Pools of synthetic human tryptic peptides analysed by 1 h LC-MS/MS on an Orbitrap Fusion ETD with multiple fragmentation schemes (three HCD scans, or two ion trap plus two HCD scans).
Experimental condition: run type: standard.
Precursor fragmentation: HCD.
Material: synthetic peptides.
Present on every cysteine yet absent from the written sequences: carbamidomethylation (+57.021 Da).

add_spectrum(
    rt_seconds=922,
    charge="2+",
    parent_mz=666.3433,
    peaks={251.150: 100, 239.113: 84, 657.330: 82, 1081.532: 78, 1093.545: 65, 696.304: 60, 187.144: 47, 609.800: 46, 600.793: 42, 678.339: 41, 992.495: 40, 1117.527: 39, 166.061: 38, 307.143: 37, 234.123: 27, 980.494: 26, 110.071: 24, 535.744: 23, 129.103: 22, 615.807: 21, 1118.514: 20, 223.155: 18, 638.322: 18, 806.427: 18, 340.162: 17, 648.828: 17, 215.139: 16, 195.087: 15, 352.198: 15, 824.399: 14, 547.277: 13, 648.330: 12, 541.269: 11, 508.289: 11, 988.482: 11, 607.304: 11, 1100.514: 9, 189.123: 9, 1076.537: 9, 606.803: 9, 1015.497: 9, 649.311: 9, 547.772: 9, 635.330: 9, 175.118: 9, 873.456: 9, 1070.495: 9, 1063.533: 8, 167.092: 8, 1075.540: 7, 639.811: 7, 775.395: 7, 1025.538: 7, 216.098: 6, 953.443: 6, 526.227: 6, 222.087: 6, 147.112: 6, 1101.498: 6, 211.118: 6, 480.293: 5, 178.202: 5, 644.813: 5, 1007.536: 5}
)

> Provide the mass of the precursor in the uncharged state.
(m/z − 1.00728) × 2 = 1330.672 Da.

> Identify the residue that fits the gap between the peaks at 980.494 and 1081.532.
The gap amounts to 101.038; the matching residue is threonine (T) at residue mass 101.048.

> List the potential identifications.
IHTGVKPYECK
Match probability: 0.99
Close rivals: none found

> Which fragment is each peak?
y1 = 147.112; y2 = 307.143; y5 = 696.304; y6 = 824.399; y8 = 980.494; y9 = 1081.532; y9(2+) = 541.269; y10(2+) = 609.800; b2 = 251.150; b3 = 352.198; b5 = 508.289; b9 = 1025.538; y1-H2O = 129.103; y9-H2O = 1063.533; y10-H2O(2+) = 600.793; b9-H2O = 1007.536; a2 = 223.155; a5 = 480.293; precursor-H2O(2+) = 657.330; internal-HT-CO = 211.118; internal-HT = 239.113; imm(H) = 110.071

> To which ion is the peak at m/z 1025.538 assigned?
Identity of m/z 1025.538: b9 - the first 9 residues (IHTGVKPYE), charge 1+.

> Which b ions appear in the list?
b2, b3, b5 and b9.

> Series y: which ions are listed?
y1, y2, y5, y6, y8, y9 and y10.